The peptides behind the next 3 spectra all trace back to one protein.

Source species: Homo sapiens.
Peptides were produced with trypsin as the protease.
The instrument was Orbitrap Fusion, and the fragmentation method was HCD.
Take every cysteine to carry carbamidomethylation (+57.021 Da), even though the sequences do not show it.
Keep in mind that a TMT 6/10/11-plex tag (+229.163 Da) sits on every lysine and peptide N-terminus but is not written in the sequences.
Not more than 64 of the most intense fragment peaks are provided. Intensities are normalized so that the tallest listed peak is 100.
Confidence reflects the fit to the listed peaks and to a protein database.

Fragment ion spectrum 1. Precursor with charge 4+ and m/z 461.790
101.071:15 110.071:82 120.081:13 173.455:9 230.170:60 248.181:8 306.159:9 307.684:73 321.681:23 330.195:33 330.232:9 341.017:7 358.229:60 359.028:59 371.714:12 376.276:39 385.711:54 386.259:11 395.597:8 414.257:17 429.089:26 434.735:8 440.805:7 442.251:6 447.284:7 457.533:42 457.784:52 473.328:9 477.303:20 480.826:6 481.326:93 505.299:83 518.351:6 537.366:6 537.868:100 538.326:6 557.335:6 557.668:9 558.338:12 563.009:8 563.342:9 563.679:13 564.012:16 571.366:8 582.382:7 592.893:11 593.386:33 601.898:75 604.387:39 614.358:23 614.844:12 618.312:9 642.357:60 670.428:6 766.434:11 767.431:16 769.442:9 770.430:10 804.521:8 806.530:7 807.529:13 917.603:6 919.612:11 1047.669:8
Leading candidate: QFHQIKVEK
Assignment confidence: confident
Also possible: n/a
Matched peaks: 101.071 (imm Q); 110.071 (imm H); 120.081 (imm F); 230.170 (whole tag); 321.681 (b3++); 330.232 (a1); 358.229 (b1); 376.276 (y1); 385.711 (b4++); 414.257 (b6+++); 442.251 (b5++); 447.284 (b7+++); 457.533 (precursor-NH3++++); 457.784 (precursor-NH3++++ 13C); 477.303 (a2); 481.326 (y4++); 505.299 (b2); 537.868 (y5++); 592.893 (y6-H2O++); 593.386 (y6-NH3++); 601.898 (y6++); 604.387 (y3); 614.358 (a3); 642.357 (b3)

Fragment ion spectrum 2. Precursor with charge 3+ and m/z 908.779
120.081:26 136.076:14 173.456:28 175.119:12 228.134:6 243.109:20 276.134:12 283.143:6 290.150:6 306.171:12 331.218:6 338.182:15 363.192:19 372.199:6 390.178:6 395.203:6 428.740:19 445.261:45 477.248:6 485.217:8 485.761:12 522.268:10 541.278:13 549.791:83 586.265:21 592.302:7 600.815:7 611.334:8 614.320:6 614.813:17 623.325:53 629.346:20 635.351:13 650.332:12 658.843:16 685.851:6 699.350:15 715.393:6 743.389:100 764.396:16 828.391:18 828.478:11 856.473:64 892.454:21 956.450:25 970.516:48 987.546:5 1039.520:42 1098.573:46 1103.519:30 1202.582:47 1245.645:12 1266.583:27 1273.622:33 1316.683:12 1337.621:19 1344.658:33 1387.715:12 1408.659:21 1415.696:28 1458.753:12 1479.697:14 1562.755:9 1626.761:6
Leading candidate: TNPSNINQFAAAYFQELTM[Oxidation]YR
Assignment confidence: confident
Also possible: n/a
Matched peaks: 120.081 (imm F); 136.076 (imm Y); 175.119 (y1); 228.134 (internal-NI); 243.109 (internal-NQ); 276.134 (internal-QF); 290.150 (internal-FAA); 331.218 (b1); 338.182 (y2); 390.178 (internal-NQF); 445.261 (b2); 485.217 (y3); 522.268 (y4-CH4SO); 586.265 (y4); 611.334 (b4-H2O); 629.346 (b4); 635.351 (y5-CH4SO); 699.350 (y5); 715.393 (a5); 743.389 (b5); 764.396 (y6-CH4SO); 828.391 (y6); 828.478 (a6); 856.473 (b6); 892.454 (y7-CH4SO); 956.450 (y7); 970.516 (b7); 1039.520 (y8-CH4SO); 1098.573 (b8); 1103.519 (y8); 1202.582 (y9-CH4SO); 1245.645 (b9); 1266.583 (y9); 1273.622 (y10-CH4SO); 1316.683 (b10); 1337.621 (y10); 1344.658 (y11-CH4SO); 1387.715 (b11); 1408.659 (y11); 1415.696 (y12-CH4SO); 1458.753 (b12); 1479.697 (y12); 1562.755 (y13-CH4SO); 1626.761 (y13)

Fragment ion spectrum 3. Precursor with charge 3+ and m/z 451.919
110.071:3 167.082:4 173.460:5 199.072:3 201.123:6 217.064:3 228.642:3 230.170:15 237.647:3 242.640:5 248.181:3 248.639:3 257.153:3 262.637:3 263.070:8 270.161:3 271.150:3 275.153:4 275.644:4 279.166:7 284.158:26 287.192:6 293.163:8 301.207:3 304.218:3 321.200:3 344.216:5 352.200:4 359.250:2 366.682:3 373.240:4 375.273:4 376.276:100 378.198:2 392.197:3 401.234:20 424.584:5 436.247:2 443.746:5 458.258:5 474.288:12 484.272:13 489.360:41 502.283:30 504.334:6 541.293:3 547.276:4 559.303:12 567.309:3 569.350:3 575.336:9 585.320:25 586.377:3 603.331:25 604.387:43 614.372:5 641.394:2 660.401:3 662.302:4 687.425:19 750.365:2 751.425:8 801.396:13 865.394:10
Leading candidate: GNTTM[Oxidation]DIK
Assignment confidence: confident
Also possible: n/a
Matched peaks: 230.170 (whole tag); 263.070 (internal-M[Oxidation]D); 287.192 (b1); 359.250 (y1-NH3); 373.240 (a2); 376.276 (y1); 401.234 (b2); 474.288 (a3); 484.272 (b3-H2O); 489.360 (y2); 502.283 (b3); 575.336 (a4); 585.320 (b4-H2O); 586.377 (y3-H2O); 603.331 (b4); 604.387 (y3); 687.425 (y4-CH4SO); 750.365 (b5); 751.425 (y4); 801.396 (b6-CH4SO); 865.394 (b6)

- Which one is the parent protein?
  Calcium-binding tyrosine phosphorylation-regulated protein (CABYR, O75952).

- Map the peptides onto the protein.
  TNPSNINQFAAAYFQELTMYR (28-48), GNTTMDIK (49-56), QFHQIKVEK (61-69).

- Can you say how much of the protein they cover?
  The peptides cover 38 of the 493 residues, i.e. 8%.